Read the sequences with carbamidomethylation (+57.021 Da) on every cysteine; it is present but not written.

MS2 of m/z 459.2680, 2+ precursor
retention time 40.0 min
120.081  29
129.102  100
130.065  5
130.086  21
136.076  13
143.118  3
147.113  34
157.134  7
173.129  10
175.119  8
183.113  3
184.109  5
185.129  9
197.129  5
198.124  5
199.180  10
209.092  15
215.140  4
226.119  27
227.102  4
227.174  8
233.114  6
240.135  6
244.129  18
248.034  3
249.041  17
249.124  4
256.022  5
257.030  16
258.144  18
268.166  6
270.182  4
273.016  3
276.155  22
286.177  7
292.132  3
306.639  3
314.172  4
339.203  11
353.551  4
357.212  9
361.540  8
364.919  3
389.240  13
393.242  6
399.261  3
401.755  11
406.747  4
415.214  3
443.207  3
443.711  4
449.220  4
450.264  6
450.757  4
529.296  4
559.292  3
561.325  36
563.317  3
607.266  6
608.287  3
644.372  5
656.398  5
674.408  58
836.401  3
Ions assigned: y1 +K (147.113), y2 +E (276.155), y3 +L (389.240), y5 +TA (561.325), y6 +L (674.408), y7²⁺ +K (401.755), b2 +DK (244.129), b3 +L (357.212), b5 +TA (529.296), y1-H2O (129.102), y1-NH3 (130.086), y2-H2O (258.144), y6-H2O (656.398), y7-NH3²⁺ (393.242), b2-H2O (226.119), b2-NH3 (227.102), b3-H2O (339.203), precursor-H2O²⁺ (450.264), precursor-NH3²⁺ (450.757), int(AL-CO) (157.134), int(AL) (185.129), int(LT-H2O) (197.129), int(LT) (215.140), int(LTA-H2O) (268.166), int(LTA) (286.177), int(ALE) (314.172), int(LTAL) (399.261)
Peptide candidates:
  DKLTALEK (99%)
Calculated mass: 916.5229 Da; Share of listed intensity explained: 65%; Backbone bonds with an ion: 6 of 7; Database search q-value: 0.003; From protein: Lumican (A0A8C4ISM2); Position in protein: 115-122

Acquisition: Taxon: Dicentrarchus labrax. Recorded for this sample: material: blood serum. The peptides come from proteins digested with trypsin. Spectra were acquired on Orbitrap Exploris 480.